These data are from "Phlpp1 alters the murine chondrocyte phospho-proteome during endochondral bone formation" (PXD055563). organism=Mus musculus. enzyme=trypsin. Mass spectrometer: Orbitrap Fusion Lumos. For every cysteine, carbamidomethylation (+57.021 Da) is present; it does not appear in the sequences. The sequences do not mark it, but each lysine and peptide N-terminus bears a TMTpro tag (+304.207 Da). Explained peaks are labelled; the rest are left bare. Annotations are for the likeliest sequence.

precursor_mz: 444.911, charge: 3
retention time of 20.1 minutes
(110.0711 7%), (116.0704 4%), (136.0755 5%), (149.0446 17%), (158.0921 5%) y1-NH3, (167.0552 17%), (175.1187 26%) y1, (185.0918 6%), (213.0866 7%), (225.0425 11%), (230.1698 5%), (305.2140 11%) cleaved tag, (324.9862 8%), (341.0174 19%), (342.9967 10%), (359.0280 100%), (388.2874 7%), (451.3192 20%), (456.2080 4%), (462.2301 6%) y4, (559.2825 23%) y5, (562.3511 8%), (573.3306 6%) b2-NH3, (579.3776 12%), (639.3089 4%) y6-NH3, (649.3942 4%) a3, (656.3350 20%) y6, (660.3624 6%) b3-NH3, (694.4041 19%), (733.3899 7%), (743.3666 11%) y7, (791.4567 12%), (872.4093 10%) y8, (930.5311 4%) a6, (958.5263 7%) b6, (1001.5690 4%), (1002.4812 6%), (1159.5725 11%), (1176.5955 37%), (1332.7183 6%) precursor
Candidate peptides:
1. RESPPSAER - secure, 99%
Calculated mass: 1331.7118 Da
Share of listed intensity explained: 29%
Backbone bonds with an ion: 7 of 8
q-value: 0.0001
From protein: Tensin-3 (Tns3, Q5SSZ5)
Organism: Mus musculus
Neutral mass: 1331.711 Da
Stretches of unproven order: A7-E8